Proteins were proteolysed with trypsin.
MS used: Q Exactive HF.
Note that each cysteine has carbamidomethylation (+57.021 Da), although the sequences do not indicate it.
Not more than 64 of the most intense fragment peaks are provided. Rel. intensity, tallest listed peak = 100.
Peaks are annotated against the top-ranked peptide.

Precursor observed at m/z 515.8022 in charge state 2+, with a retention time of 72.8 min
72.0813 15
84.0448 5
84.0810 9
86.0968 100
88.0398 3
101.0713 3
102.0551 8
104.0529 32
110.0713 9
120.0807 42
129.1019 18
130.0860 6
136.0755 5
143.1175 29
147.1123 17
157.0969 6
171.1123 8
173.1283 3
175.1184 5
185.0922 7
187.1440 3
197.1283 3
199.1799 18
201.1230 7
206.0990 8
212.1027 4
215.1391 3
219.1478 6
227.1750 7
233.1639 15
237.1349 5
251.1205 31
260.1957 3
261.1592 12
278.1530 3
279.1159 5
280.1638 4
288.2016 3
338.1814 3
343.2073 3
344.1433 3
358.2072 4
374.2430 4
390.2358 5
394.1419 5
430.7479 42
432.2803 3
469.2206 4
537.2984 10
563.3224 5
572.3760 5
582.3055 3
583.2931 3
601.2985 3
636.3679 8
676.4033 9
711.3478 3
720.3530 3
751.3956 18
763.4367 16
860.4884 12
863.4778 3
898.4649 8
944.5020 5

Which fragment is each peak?
- 147.1123: y1 +K
- 260.1957: y2 +L
- 432.2803: y4 +TA
- 563.3224: y5 +M
- 676.4033: y6 +L
- 763.4367: y7 +S
- 860.4884: y8 +P
- 430.7479: y8^2
- 171.1123: b2 +GL
- 129.1019: y1-H2O
- 130.0860: y1-NH3
- 143.1175: a2
- 157.0969: internal PS-CO
- 173.1283: internal SL-CO
- 185.0922: internal PS
- 201.1230: internal SL
- 601.2985: internal PSLMTA
- 84.0810: imm K-NH3
- 86.0968: imm L/I
- 104.0529: imm M

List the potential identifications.
GLPSLMTALK
Estimated confidence: 0.99
Also possible: none close
Apparently also in the isolation window: MFDVFGSVK, 2+, precursor 515.26. Ions: b2 279.1159, y4 390.2358, b3 394.1419, y5 537.2984, y6 636.3679, y7 751.3956, y8 898.4649